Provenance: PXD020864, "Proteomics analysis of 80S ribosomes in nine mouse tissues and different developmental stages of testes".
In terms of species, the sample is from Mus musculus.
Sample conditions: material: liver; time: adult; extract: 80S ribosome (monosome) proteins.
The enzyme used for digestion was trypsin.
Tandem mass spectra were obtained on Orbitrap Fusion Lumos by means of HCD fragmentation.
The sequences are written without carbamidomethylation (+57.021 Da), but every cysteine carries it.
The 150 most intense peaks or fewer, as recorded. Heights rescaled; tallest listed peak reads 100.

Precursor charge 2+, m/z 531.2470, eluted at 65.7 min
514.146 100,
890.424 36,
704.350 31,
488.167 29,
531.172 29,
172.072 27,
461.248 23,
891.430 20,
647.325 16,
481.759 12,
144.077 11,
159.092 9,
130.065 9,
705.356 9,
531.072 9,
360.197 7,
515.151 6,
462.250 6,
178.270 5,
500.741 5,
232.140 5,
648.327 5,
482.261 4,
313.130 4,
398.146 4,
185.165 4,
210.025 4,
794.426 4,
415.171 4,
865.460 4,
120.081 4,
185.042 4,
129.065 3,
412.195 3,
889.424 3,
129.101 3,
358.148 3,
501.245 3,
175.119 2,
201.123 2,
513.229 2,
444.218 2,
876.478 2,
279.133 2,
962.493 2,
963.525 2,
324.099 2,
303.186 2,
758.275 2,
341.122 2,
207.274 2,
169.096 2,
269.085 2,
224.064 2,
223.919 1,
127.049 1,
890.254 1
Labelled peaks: 175.119 is y1 +R | 232.140 is y2 +G | 360.197 is y3 +Q | 461.248 is y4 +T | 647.325 is y5 +W | 704.350 is y6 +G | 890.424 is y7 +W | 172.072 is b1 +[Carbamyl]-Q | 358.148 is b2 +W | 415.171 is b3 +G | 444.218 is y4-17 | 341.122 is b2-17 | 398.146 is b3-17 | 144.077 is a1 | 159.092 is imm(W) | 462.250 is y4 isotope | 648.327 is y5 isotope | 705.356 is y6 isotope | 891.430 is y7 isotope
Sequence: [Carbamyl]-QWGWTQGR
Probability correct: 0.85
Modifications: carbamylation on the N-terminus
Chemical formula: C47H64N16O13
Precursor error: -4.2 ppm
Protein: Large ribosomal subunit protein uL22 (Rpl17, Q9CPR4)
Location: 75-82
Neutral mass: 1060.479 Da
Order taken from the database: none